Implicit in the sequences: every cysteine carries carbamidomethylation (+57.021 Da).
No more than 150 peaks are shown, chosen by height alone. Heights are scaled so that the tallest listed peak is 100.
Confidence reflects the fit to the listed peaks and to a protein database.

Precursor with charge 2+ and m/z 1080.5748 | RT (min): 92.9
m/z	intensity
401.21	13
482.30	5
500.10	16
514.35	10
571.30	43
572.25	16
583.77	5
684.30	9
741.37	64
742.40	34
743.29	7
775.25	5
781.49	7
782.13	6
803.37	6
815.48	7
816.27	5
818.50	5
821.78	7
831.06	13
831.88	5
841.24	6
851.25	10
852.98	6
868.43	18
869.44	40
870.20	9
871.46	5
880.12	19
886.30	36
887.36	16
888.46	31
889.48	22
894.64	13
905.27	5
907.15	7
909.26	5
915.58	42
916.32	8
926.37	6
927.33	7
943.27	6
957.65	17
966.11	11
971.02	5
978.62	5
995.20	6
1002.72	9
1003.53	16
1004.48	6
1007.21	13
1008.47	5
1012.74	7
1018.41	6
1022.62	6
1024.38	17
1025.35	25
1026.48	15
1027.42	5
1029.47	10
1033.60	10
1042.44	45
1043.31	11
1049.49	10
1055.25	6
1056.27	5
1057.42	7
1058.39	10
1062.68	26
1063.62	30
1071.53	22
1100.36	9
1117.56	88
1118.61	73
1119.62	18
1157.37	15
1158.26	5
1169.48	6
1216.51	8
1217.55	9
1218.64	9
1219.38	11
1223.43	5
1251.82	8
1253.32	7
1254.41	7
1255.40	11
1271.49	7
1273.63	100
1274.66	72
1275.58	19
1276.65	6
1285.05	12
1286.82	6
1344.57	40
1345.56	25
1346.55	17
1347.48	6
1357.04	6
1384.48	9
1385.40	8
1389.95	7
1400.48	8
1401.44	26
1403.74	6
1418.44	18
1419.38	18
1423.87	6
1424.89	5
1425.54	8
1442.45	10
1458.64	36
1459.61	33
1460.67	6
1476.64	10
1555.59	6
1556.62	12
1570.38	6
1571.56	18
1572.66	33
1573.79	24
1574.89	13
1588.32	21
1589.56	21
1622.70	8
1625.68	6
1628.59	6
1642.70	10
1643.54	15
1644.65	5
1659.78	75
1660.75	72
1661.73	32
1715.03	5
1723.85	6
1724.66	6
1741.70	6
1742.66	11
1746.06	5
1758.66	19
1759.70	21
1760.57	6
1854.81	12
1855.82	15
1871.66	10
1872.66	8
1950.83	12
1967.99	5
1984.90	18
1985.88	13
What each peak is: 401.21 is y3+ +LLR, 514.35 is y4+ +L, 571.30 is y5+ +G, 741.37 is y7+ +GL, 888.46 is y8+ +F, 1117.56 is y10+ +DN, 1216.51 is y11+ +V, 1273.63 is y12+ +G, 1344.57 is y13+ +A, 1458.64 is y14+ +N, 1572.66 is y15+ +N, 1659.78 is y16+ +S, 880.12 is y17++ +V, 915.58 is y18++ +A, 966.11 is y19++ +T, 1022.62 is y20++ +L, 500.10 is b5+, 886.30 is b9+, 943.27 is b10+ +G, 1042.44 is b11+ +V, 1157.37 is b12+ +D, 1271.49 is b13+ +N, 1418.44 is b14+ +F, 1984.90 is b20+, 871.46 is y8-NH3+, 482.30 is b5-H2O+, 926.37 is b10-NH3+, 1024.38 is b11-H2O+, 1025.35 is b11-NH3+, 1400.48 is b14-H2O+, 1401.44 is b14-NH3+, 1571.56 is b16-NH3+, 1628.59 is b17-NH3+, 1741.70 is b18-NH3+, 1854.81 is b19-NH3+, 1967.99 is b20-NH3+, 684.30 is y6+ or b7-NH3+, 1758.66 is b18+ or y17+, 572.25 is y5+ 13C, 742.40 is y7+ 13C, 887.36 is b9+ 13C, 889.48 is y8+ 13C, 1026.48 is b11-NH3+ 13C, 1043.31 is b11+ 13C, 1118.61 is y10+ 13C, 1158.26 is b12+ 13C, 1274.66 is y12+ 13C, 1345.56 is y13+ 13C, 1419.38 is b14+ 13C, 1459.61 is y14+ 13C, 1573.79 is y15+ 13C, 1660.75 is y16+ 13C, 1855.82 is b19-NH3+ 13C, 1985.88 is b20+ 13C
Interpretation: DLTAVSNNAGVDNFGLGLLLR as its M+1 isotope
Probability: 45%
Alternatives: DLTAVSNNAGVDN[+0.9840]FGLGLLLR, probability 35%
The 1 Da shift has two readings: isotope or deamidation.
Neutral mass: 2159.135 Da (M+1 peak)

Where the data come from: The peptides come from proteins digested with trypsin. Fragmentation used: CID. Low-resolution MS/MS; allow 0.5 m/z on fragment masses.